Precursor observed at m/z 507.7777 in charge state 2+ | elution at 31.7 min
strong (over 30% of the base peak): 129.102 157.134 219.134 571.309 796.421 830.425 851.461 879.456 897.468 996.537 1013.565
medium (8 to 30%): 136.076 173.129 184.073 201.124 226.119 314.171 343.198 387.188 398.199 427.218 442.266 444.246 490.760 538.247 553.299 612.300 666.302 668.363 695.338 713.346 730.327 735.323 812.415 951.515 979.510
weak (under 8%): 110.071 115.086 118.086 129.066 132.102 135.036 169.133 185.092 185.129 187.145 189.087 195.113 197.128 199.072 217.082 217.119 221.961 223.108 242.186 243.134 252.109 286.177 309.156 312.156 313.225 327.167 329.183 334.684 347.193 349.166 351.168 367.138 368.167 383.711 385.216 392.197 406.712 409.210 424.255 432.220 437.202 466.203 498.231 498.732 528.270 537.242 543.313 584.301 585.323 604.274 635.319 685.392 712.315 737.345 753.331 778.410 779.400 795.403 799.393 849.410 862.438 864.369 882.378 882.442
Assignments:
mz,ion
118.086,y1 +V
219.134,y2 +T
347.193,y3 +Q
444.246,y4 +P
830.425,y7 +KEE
185.129,b2 +AL
313.225,b3 +K
442.266,b4 +E
571.309,b5 +E
668.363,b6 +P
334.684,b6²⁺
796.421,b7 +Q
897.468,b8 +T
201.124,y2-H2O
329.183,y3-H2O
427.218,y4-NH3
812.415,y7-H2O
406.712,y7-H2O²⁺
424.255,b4-H2O
553.299,b5-H2O
778.410,b7-H2O
779.400,b7-NH3
879.456,b8-H2O
157.134,a2
543.313,a5
226.119,internal PQ
242.186,internal LK
309.156,internal PQT-H2O
327.167,internal PQT
387.188,internal KEE
Ranking:
  ALKEEPQTV | 0.99
Chemical formula: C44H75N11O16
Error: +1.5 ppm
Taxon: Homo sapiens
Precursor neutral mass: 1013.541 Da
Order not fixed by the main ion series: A1-L2

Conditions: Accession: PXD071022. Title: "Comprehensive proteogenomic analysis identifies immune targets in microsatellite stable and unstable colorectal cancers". Taxon: Homo sapiens. Recorded for this sample: material: primary tumor tissue (colon); clinical group: colorectal adenocarcinoma; extract: HLA class I peptides (W6/32 immunoprecipitation). Digestion enzyme: none used. Instrument of acquisition: Orbitrap Ascend.